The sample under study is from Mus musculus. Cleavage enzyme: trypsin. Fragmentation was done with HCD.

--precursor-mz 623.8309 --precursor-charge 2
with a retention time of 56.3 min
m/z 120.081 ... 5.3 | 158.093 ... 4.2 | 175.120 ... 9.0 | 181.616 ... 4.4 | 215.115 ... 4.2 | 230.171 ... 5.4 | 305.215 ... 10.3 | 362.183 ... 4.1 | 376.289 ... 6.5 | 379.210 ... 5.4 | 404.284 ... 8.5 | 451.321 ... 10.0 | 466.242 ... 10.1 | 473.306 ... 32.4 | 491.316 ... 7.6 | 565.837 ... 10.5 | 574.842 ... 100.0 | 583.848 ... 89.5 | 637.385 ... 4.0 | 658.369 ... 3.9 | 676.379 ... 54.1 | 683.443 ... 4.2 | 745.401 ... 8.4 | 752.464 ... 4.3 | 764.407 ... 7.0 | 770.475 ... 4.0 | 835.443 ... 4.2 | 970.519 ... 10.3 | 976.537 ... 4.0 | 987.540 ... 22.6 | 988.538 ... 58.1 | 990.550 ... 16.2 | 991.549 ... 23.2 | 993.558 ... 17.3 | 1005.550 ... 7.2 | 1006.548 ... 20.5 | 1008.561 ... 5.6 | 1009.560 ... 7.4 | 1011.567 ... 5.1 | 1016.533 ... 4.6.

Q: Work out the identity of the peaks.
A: F immonium at 120.081, y1-NH3 at 158.093, y1 at 175.120, y2-NH3 at 215.115, intact tag at 305.215, y3-NH3 at 362.183, a1 at 376.289, y3 at 379.210, b1 at 404.284, y4 at 466.242, b2-H3PO4 at 473.306, p-H3PO4²⁺ at 574.842, y6-H2O at 658.369, y6 at 676.379, b4-H3PO4 at 683.443, y7-H3PO4 at 745.401, b5-H3PO4 at 770.475

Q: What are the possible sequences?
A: (tmtpro)-VS(ph)PLSFGR
Probability: 0.99

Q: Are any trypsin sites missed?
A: Missed cleavages: none.